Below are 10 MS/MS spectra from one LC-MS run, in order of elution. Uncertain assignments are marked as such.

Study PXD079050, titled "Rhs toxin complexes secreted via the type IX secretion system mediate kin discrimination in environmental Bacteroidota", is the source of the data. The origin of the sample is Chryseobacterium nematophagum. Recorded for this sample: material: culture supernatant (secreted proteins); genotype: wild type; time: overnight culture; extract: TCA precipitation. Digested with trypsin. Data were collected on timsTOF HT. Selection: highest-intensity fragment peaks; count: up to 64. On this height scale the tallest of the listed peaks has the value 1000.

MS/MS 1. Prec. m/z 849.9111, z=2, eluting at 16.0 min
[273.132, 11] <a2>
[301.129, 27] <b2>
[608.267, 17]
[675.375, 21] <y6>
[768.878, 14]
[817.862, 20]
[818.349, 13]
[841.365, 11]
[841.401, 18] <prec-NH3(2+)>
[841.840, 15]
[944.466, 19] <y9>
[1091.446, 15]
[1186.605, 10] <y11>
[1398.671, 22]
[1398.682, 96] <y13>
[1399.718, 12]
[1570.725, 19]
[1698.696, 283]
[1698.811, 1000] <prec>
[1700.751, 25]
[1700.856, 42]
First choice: YHPDKNPGDKAAEEK
Match probability: 90%
Precursor mass error: +4.0 ppm
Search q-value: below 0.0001
Protein match: Chaperone protein DnaJ (dnaJ, A0A3M7TGW4)
Protein's organism: Chryseobacterium nematophagum

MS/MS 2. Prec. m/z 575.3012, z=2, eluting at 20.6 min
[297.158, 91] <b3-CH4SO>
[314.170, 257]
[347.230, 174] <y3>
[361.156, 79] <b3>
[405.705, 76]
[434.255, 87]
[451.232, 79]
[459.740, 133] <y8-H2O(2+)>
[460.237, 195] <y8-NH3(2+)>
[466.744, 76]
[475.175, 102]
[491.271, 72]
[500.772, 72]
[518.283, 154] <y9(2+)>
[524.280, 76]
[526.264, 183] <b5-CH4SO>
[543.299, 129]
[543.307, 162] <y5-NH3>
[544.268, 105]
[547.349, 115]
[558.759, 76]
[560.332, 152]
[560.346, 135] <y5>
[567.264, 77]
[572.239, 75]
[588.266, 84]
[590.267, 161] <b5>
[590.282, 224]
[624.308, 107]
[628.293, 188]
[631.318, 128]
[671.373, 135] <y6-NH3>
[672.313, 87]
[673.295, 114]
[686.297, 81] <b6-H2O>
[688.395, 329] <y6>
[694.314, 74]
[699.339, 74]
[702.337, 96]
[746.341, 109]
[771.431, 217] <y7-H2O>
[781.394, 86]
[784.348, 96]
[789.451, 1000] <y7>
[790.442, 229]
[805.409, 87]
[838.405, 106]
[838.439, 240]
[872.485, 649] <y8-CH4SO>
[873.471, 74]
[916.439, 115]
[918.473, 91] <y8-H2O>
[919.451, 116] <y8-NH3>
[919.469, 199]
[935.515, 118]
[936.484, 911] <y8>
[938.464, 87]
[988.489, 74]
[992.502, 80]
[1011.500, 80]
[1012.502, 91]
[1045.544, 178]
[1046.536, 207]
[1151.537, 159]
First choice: NVM[Oxidation]TQNVTVK
Match probability: 99%
Precursor mass error: +1.6 ppm
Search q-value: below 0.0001
Protein match: T9SS C-terminal target domain-containing protein (D1632_00030, A0A3M7LGI3)
Protein's organism: Chryseobacterium nematophagum

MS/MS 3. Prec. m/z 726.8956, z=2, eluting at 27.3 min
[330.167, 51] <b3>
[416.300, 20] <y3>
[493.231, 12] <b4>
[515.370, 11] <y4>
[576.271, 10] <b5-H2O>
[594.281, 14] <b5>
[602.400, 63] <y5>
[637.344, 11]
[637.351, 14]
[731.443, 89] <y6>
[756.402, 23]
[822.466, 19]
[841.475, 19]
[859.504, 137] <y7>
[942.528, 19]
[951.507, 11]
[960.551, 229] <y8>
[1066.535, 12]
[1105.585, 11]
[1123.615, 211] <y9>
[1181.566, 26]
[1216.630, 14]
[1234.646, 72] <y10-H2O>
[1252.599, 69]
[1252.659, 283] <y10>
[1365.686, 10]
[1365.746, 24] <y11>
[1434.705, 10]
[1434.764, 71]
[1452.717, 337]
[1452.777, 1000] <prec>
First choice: SIEYTQESVLRK
Match probability: 99%
Precursor mass error: +10.1 ppm
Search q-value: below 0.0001
Protein match: Uncharacterized protein (D1632_13200, A0A3M7L9A7)
Protein's organism: Chryseobacterium nematophagum

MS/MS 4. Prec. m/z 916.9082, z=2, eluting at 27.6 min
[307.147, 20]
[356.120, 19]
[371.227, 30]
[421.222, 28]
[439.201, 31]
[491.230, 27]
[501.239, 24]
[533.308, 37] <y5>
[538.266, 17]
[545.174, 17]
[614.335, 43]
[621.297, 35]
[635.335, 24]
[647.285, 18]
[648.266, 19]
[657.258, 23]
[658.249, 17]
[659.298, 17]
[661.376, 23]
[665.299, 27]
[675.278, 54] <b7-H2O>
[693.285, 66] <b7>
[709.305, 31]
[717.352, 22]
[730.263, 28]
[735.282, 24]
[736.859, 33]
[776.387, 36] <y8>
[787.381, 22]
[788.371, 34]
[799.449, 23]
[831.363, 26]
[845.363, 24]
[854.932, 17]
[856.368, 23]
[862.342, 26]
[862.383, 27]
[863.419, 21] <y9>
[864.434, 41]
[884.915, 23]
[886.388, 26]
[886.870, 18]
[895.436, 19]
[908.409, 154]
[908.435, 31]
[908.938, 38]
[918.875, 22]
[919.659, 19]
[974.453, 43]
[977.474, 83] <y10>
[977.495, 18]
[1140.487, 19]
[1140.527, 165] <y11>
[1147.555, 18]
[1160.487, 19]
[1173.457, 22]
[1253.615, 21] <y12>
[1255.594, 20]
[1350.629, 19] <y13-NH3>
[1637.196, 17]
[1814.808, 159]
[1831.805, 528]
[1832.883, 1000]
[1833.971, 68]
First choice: M[Oxidation]GSSSNIYNSDGALSGTR
Match probability: 90%
Precursor mass error: +0.6 ppm
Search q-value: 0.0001
Protein match: Uncharacterized protein (D1632_06135, A0A3M7LCP1)
Protein's organism: Chryseobacterium nematophagum

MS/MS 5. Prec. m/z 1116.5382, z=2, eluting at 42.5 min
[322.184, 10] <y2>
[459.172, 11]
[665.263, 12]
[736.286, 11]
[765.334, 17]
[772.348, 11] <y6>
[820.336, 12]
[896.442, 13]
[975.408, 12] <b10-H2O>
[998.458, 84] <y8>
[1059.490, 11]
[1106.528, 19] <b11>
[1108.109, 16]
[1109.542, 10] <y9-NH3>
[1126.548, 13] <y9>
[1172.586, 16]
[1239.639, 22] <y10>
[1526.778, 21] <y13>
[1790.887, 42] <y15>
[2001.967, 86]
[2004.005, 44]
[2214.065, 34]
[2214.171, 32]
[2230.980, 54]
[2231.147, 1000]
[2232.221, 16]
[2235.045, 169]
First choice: GTAPDYTMGVIKPESYEAFR
Match probability: 90%
Precursor mass error: +2.2 ppm
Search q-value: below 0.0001

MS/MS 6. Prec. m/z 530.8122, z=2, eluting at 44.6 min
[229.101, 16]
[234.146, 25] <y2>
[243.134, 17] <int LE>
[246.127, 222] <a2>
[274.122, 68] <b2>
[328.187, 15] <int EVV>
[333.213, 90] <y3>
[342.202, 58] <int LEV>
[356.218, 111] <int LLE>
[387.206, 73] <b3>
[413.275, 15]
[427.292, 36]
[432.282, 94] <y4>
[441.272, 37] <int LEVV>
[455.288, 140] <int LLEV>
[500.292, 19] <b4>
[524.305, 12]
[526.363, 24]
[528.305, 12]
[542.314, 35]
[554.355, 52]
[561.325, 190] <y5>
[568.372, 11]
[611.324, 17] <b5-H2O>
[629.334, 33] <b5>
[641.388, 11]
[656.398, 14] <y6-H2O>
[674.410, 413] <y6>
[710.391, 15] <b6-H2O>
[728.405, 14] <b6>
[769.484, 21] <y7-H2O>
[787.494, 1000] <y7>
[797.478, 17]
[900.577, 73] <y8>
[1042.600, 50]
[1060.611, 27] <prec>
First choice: C[Carbamidomethyl]ILLEVVSK
Match probability: 99%
Precursor mass error: +9.4 ppm
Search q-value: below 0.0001
Protein match: DUF4377 domain-containing protein (D1632_13640, A0A3M7LC77)
Protein's organism: Chryseobacterium nematophagum

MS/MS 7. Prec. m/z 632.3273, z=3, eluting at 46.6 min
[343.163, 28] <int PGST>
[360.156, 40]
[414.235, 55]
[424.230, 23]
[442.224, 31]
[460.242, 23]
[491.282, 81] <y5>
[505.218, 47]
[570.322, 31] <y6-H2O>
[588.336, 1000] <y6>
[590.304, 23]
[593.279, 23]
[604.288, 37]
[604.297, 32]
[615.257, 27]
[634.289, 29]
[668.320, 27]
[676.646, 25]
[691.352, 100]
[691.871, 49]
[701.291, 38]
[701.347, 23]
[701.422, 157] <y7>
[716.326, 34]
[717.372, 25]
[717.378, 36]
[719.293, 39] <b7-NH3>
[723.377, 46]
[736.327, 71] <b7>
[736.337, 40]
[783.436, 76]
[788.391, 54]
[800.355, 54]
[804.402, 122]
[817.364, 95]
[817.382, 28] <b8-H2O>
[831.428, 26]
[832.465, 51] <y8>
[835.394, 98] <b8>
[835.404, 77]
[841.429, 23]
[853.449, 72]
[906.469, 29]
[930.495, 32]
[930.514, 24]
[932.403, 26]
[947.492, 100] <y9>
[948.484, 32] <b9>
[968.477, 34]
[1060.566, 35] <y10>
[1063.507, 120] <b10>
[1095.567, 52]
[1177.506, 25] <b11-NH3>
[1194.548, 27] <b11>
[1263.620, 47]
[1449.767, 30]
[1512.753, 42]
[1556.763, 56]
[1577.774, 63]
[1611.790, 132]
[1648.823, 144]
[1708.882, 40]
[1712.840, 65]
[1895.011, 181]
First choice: ISYNNSGVLDMIPGSTVK
Match probability: 90%
Precursor mass error: +5.0 ppm
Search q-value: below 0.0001
Protein match: LVIVD repeat-containing protein (D1632_05215, A0A3M7LEA9)
Protein's organism: Chryseobacterium nematophagum

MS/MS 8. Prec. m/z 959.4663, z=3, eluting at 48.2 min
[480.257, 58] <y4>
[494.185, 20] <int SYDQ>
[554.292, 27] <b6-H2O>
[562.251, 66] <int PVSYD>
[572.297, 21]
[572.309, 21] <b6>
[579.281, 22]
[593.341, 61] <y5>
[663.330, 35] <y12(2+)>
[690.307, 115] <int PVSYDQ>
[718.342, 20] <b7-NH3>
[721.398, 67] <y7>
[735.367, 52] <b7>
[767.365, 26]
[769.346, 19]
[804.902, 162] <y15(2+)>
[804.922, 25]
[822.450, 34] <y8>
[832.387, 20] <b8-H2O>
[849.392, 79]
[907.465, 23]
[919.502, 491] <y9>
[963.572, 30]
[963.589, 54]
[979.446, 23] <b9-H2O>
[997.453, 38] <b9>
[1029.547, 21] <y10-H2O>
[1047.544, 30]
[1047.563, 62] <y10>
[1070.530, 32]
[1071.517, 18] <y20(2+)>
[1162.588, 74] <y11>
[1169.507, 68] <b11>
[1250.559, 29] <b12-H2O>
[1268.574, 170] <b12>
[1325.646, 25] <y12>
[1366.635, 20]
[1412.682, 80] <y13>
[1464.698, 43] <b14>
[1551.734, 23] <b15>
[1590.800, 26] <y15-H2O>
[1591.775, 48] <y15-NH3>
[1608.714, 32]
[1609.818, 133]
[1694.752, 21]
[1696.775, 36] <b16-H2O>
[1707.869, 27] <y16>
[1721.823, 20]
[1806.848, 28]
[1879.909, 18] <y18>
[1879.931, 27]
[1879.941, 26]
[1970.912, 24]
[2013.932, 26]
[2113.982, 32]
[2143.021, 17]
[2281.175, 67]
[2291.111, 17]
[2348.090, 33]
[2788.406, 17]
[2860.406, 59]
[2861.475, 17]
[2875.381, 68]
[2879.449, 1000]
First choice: IATNTAYDFGDVPVSYDQPTGALYAAR
Match probability: 50%
Other possibilities: LATNTAYDFGDVPVSYDQPTGALYAAR - 50%
I/L variants: identical fragment masses.
Likely interfering peptide: MLNGLAYVSYHTNDNLYGSSPYGALR, charge 3, m/z 959.46; its peaks: 907.465 y9, 1070.530 y10, 1806.848 b16, 2113.982 y19, 2348.090 y21

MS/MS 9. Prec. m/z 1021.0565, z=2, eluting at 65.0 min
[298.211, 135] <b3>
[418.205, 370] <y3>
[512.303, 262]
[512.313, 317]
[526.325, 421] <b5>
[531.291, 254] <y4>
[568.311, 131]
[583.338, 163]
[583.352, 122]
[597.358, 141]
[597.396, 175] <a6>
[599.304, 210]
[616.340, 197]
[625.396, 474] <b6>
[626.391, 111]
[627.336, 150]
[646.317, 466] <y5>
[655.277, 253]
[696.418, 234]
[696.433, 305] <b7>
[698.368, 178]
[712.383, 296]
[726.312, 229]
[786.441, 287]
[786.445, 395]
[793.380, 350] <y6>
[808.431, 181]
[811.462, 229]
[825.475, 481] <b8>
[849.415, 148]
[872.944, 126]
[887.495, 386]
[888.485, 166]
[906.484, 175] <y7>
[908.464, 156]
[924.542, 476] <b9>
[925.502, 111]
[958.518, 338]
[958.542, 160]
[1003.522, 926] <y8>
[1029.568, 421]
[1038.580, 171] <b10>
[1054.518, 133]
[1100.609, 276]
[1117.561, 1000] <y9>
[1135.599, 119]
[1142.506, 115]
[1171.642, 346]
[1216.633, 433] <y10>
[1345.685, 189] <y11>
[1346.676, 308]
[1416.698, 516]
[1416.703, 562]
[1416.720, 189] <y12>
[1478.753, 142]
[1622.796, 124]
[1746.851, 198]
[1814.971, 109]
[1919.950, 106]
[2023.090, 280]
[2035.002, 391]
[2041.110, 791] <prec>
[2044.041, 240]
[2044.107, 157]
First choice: LLALDVAEVNPLFDIQDR
Match probability: 99%
Precursor mass error: +4.5 ppm
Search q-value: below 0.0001
Protein match: Formimidoylglutamase (hutG, A0A3M7L9D3)
Protein's organism: Chryseobacterium nematophagum

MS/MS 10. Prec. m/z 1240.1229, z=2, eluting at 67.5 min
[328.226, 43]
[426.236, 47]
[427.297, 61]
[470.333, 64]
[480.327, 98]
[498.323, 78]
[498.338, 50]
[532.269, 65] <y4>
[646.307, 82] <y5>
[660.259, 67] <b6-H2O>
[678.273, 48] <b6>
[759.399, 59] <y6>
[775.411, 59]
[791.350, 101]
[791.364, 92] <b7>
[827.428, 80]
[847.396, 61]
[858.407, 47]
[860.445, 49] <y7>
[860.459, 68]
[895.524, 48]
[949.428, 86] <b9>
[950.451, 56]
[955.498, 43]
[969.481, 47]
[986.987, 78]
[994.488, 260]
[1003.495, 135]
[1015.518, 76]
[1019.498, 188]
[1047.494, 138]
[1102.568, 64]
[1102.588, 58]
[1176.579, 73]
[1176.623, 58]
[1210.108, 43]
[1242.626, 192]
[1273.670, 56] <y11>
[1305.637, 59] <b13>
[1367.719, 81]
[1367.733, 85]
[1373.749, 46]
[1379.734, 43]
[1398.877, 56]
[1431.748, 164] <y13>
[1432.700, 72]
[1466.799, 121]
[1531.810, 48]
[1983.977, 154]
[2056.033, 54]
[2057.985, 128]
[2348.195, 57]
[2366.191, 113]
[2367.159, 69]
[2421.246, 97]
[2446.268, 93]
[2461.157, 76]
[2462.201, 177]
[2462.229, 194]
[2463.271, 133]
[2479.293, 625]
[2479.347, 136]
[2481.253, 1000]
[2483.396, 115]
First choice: SSDTTWLSAVSAVNSLTLNDLER
Match probability: 90%
Precursor mass error: +3.0 ppm
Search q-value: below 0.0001
Protein match: T9SS C-terminal target domain-containing protein (D1632_17435, A0A3M7L7U5)
Protein's organism: Chryseobacterium nematophagum